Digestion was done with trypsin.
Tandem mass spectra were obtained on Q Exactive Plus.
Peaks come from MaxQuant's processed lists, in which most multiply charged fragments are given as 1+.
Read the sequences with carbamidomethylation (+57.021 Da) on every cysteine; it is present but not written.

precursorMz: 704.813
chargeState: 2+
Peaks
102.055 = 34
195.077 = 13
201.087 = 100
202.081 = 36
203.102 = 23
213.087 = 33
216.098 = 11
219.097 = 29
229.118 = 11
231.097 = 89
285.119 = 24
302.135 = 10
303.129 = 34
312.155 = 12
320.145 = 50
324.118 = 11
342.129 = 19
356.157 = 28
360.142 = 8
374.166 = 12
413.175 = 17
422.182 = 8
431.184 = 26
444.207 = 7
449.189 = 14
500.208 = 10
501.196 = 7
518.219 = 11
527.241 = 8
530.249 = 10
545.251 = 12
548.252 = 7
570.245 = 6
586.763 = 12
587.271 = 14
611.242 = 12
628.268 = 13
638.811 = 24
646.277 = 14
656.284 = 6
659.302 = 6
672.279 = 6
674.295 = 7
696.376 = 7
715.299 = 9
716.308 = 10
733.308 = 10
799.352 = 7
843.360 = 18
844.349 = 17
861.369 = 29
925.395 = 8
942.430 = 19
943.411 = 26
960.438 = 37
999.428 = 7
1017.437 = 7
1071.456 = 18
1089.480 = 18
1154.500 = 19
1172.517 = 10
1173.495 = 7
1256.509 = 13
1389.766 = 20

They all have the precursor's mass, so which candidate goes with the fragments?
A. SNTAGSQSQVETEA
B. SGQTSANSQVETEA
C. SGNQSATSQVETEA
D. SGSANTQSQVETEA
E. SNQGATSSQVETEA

Candidate A. Matched b and y ion counts: 14 for A, 10 for B, 9 for C, 11 for D and 10 for E.

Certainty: secure
Peak assignments: 102.055 is E immonium, 201.087 is y2-H2O, 202.081 is b2, 203.102 is int(ET-CO), 213.087 is int(ET-H2O), 216.098 is int(NT), 219.097 is y2, 229.118 is int(VE), 231.097 is int(ET), 285.119 is b3-H2O, 302.135 is y3-H2O, 303.129 is b3, 320.145 is y3, 342.129 is int(ETE-H2O), 356.157 is b4-H2O, 360.142 is int(ETE), 374.166 is b4, 413.175 is b5-H2O, 431.184 is b5, 444.207 is int(SQVE), 449.189 is y4, 500.208 is b6-H2O, 501.196 is b6-NH3, 518.219 is b6, 530.249 is y5-H2O, 548.252 is y5, 628.268 is b7-H2O, 646.277 is b7, 715.299 is b8-H2O, 733.308 is b8, 843.360 is b9-H2O, 844.349 is b9-NH3, 861.369 is b9, 942.430 is b10-H2O, 943.411 is b10-NH3, 960.438 is b10, 1017.437 is y10-H2O, 1089.480 is b11, 1172.517 is b12-H2O, 1173.495 is b12-NH3